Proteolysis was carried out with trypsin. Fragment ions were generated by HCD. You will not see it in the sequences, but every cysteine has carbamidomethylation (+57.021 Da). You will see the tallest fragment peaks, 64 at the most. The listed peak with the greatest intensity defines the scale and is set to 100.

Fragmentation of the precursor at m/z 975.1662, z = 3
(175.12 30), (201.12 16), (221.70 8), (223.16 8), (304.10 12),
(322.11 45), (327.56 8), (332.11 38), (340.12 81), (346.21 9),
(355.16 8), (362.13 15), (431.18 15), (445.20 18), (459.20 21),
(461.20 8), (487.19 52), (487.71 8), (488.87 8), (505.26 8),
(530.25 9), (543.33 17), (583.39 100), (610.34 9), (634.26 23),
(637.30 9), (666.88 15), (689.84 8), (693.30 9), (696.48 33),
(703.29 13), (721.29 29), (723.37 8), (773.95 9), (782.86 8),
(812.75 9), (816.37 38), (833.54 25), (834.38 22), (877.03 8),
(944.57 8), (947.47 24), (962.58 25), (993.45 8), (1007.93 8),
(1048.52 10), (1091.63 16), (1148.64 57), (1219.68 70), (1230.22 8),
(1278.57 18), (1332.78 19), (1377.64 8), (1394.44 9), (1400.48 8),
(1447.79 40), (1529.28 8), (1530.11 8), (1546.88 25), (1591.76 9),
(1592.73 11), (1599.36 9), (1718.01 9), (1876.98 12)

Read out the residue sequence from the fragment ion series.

Neutral mass 2922.477 Da (precursor m/z 975.1662, 3+).

For the y series, read from the C-terminus and start from water plus a proton (19.018):
y1 175.12: +156.10 = R
y ion 583.39: +408.27 = unidentified residues
y ion 696.48: +113.09 = L/I
y ion 833.54: +137.06 = H
y ion 962.58: +129.04 = E
y ion 1091.63: +129.05 = E
y ion 1148.64: +57.01 = G
y ion 1219.68: +71.04 = A
y ion 1332.78: +113.10 = L/I
y ion 1447.79: +115.01 = D
y ion 1546.88: +99.09 = V
From the last y ion to the intact peptide (MH+): 1376.60 = unidentified residues

b ions: N-terminus first, starting mass one proton (1.007):
b ion 340.12: +339.11 = unidentified residues
b ion 487.19: +147.07 = F
b ion 634.26: +147.07 = F
b ion 721.29: +87.03 = S
b ion 834.38: +113.09 = L/I
b ion 947.47: +113.09 = L/I
b ion 1048.52: +101.05 = T
b ion 1278.57: +230.05 = possibly D + D
b ion 1377.64: +99.07 = V

Sequence with mass gaps: <gap 339.11>FFSLLT<gap 230.05>VVDLAGEEHL<gap 408.27>R. I and L are not distinguished.

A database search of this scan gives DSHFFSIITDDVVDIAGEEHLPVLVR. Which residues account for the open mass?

- DSH: calculated 339.118, observed 339.11
- DD: calculated 230.054, observed 230.05
- PVLV: calculated 408.274, observed 408.27
Its calculated mass is 2922.476 Da, and the precursor gives 2922.477.

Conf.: 0.99
Explained peaks: y1 (175.12) | y5 (583.39) | y6 (696.48) | y7 (833.54) | y8 (962.58) | y9 (1091.63) | y10 (1148.64) | y11 (1219.68) | y11²⁺ (610.34) | y12 (1332.78) | y12²⁺ (666.88) | y13 (1447.79) | y14 (1546.88) | y14²⁺ (773.95) | b3 (340.12) | b4 (487.19) | b5 (634.26) | b6 (721.29) | b7 (834.38) | b8 (947.47) | b9 (1048.52) | b11 (1278.57) | b12 (1377.64) | b14 (1591.76) | y8-H2O (944.57) | b3-H2O (322.11) | b6-H2O (703.29) | b7-H2O (816.37) | a4 (459.20) | a6 (693.30) | internal-SI (201.12) | internal-TDD (332.11) | internal-TDDV (431.18) | internal-ITDD (445.20)